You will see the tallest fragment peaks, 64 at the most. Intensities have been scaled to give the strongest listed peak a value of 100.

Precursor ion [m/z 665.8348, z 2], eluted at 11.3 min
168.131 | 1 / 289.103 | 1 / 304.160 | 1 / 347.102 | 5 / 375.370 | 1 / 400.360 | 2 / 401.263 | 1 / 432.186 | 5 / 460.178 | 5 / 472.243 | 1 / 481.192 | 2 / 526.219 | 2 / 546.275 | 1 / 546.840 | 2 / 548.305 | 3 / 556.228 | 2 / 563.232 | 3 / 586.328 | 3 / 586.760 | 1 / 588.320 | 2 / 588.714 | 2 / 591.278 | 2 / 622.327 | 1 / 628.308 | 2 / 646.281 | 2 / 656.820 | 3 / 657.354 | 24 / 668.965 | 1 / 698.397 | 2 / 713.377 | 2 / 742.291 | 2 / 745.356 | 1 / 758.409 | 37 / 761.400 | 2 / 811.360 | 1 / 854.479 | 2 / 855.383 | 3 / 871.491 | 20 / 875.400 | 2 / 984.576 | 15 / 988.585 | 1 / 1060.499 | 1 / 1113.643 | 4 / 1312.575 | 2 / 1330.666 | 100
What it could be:
1. C[Carbamidomethyl]GEIITAEGKPR (80%)
Observed mass: 1329.655 Da
Fragment annotation: 586.328 (y5) | 657.354 (y6) | 758.409 (y7) | 871.491 (y8) | 984.576 (y9) | 1113.643 (y10) | 347.102 (b3) | 460.178 (b4) | 745.356 (b7) | 854.479 (y8-NH3) | 548.305 (y10-H2O^2) | 432.186 (a4) | 1330.666 (precursor)

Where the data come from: The sample comes from Periconia digitata. Proteomic data were generated to support genome annotation of the fungus Periconia digitata, grown in several liquid media. Mycelium proteins were extracted sequentially with different buffers and analysed by LC-MS/MS. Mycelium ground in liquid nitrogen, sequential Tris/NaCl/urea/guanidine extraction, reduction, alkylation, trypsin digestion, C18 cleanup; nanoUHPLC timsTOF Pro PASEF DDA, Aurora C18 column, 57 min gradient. Recorded for this sample: strain: Y3 (CNCM I-4278); material: mycelium. Enzymatic digestion was performed using trypsin. For these measurements the instrument was timsTOF Pro.